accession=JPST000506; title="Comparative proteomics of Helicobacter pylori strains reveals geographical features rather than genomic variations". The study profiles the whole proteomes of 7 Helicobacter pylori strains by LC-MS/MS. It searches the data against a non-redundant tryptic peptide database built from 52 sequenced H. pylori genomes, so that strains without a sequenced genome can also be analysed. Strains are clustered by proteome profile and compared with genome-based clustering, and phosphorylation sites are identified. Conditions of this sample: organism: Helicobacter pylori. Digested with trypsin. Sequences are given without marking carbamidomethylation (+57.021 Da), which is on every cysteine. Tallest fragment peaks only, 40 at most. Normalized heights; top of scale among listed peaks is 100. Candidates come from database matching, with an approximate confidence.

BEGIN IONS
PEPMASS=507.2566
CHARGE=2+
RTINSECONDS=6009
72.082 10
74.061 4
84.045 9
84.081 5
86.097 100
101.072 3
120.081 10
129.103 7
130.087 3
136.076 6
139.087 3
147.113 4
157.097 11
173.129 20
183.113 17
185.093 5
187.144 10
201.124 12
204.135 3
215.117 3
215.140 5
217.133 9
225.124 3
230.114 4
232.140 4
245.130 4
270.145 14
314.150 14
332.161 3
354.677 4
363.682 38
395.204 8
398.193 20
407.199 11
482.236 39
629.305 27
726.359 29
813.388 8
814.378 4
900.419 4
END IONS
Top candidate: ISSPFSYGR, 99%
Mods: none
Share of listed intensity explained: 84%
Backbone bonds with an ion: 7 of 8
Neutral mass: 1012.499 Da
Order not fixed by the main ion series: G8-R9
Explained peaks:
- y2, 232.14
- y3, 395.20
- y4, 482.24
- y5, 629.31
- y6, 726.36
- y6 2+, 363.68
- y7, 813.39
- y7 2+, 407.20
- y8, 900.42
- b2, 201.12
- y2-NH3, 215.12
- y6-H2O 2+, 354.68
- y7-H2O 2+, 398.19
- b2-H2O, 183.11
- b3-H2O, 270.15
- a2, 173.13
- internal-SP-CO, 157.10
- internal-SP, 185.09
- internal-PF-CO, 217.13
- internal-PF, 245.13
- internal-SPF-H2O, 314.15
- internal-SPF, 332.16
- L/I immonium, 86.10
- F immonium, 120.08
- Y immonium, 136.08